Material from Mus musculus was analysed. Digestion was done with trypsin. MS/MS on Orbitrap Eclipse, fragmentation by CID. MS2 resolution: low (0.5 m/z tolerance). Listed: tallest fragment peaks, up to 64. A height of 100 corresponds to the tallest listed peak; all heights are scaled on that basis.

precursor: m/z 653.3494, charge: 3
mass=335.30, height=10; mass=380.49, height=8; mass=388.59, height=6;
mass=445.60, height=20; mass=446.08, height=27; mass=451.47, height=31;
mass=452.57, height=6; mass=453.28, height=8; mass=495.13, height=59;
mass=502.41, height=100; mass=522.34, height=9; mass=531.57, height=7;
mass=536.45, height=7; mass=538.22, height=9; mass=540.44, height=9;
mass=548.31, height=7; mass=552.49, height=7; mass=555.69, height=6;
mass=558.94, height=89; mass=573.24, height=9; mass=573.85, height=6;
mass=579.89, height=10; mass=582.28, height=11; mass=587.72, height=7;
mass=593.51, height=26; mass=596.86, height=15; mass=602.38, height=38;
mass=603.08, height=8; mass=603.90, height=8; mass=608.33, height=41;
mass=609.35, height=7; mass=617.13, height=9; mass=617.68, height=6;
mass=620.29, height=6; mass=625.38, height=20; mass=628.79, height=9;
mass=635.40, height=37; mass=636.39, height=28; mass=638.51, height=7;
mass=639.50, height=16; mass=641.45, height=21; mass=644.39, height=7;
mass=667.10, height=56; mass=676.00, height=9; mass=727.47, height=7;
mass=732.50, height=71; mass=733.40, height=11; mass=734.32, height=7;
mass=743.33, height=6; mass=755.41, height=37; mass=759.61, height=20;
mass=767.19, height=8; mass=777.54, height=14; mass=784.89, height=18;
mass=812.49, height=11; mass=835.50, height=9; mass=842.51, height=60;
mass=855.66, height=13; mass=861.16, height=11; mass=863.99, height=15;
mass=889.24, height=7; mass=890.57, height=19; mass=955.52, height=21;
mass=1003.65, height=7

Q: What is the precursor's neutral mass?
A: The value is 1957.026 Da, the product of (m/z − 1.00728) and 3.

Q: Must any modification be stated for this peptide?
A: Yes (a TMTpro tag on the N-terminus, carbamidomethylation on C12 and carbamidomethylation on C13).

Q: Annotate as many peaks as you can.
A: y2 +C[Carbamidomethyl]R = 335.30, y3 +C[Carbamidomethyl] = 495.13, y4 +L = 608.33, y5 +F = 755.41, y6 +S = 842.51, y7 +L = 955.52, b5 = 759.61, b6 +M = 890.57, b7 +L = 1003.65, b7++ = 502.41, b8++ +L = 558.94, b9++ +S = 602.38, b10++ +F = 676.00, b11++ +L = 732.50, b12++ +C[Carbamidomethyl] = 812.49, b9-H2O++ = 593.51, b10-H2O++ = 667.10, y4 M+1 = 609.35

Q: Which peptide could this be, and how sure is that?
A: [TMTpro]-VNGALMLLSFLC[Carbamidomethyl]C[Carbamidomethyl]R - 0.99

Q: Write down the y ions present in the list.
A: y2, y3, y4, y5, y6 and y7.